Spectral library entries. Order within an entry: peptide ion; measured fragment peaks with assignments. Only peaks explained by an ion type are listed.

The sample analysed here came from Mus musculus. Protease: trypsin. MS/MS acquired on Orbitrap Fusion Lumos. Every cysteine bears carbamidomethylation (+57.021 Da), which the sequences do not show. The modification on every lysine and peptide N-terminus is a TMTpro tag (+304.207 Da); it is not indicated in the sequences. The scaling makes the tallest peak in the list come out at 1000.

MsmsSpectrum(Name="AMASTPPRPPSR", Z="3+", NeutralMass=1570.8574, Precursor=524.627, peak_list={158.0921: (165, "y1-NH3"), 175.1187: (1000, "y1"), 305.2144: (491, "cleaved tag"), 376.2515: (276, "b1"), 395.2221: (165, "y7-NH3 2+"), 439.2301: (196, "y4-NH3"), 456.2568: (736, "y4"), 507.2924: (280, "b2"), 578.3297: (281, "b3"), 647.3509: (240, "b4-H2O"), 665.3619: (141, "b4"), 692.3848: (489, "y6-NH3"), 748.3979: (197, "b5-H2O"), 789.4377: (873, "y7-NH3"), 806.4633: (608, "y7"), 977.5207: (249, "y9-NH3"), 1048.5547: (242, "y10-NH3"), 1065.5797: (214, "y10"), 1179.5967: (186, "y11-NH3"), 1571.8669: (728, "precursor")})
Match confidence: 0.99

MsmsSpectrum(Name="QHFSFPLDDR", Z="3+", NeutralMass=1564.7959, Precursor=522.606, peak_list={110.0711: (714, "imm(H)"), 120.0806: (680, "imm(F)"), 158.0922: (69, "y1-NH3"), 175.1187: (478, "y1"), 290.1456: (635, "y2"), 305.2141: (283, "cleaved tag"), 308.1582: (96, "y5 2+"), 326.1709: (93, "int. PLD"), 359.2027: (134, "b3 2+"), 402.7195: (256, "b4 2+"), 405.1725: (76, "y3"), 405.2776: (125, "a1"), 518.2567: (97, "y4"), 542.3364: (164, "a2"), 570.3313: (1000, "b2"), 598.2823: (122, "y5-NH3"), 615.3089: (658, "y5"), 762.3768: (200, "y6"), 786.4210: (366, "b4-H2O"), 849.4083: (570, "y7"), 996.4768: (217, "y8")})
Match confidence: 0.99

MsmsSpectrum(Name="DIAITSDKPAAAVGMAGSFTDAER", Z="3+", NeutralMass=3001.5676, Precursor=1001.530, peak_list={158.0919: (46, "y1-NH3"), 169.0967: (45, "int. PA"), 175.1184: (421, "y1"), 240.1337: (89, "int. PAA"), 305.2138: (319, "cleaved tag"), 311.1708: (126, "int. PAAA"), 358.1713: (52, "y3-NH3"), 375.1979: (774, "y3"), 420.2407: (677, "b1"), 467.2614: (44, "int. PAAAVG"), 490.2247: (88, "y4"), 505.3295: (116, "a2"), 533.3249: (351, "b2"), 576.3674: (89, "a3"), 604.3615: (667, "b3"), 717.4451: (383, "b4"), 736.4147: (66, "int. TSDK"), 818.4932: (115, "b5"), 825.3717: (64, "y7"), 882.3933: (108, "y8"), 953.4290: (98, "y9"), 1020.5509: (303, "b7"), 1084.4648: (79, "y10"), 1141.4910: (419, "y11"), 1240.5592: (339, "y12"), 1311.5956: (333, "y13"), 1382.6333: (238, "y14"), 1452.8531: (286, "b8"), 1453.6697: (172, "y15"), 1532.7050: (71, "y16-H2O"), 1550.7216: (1000, "y16"), 1620.9387: (82, "b10"), 1691.9799: (104, "b11"), 1763.0134: (126, "b12"), 1919.1053: (97, "b14"), 1983.0225: (278, "y17")})
Match confidence: 0.99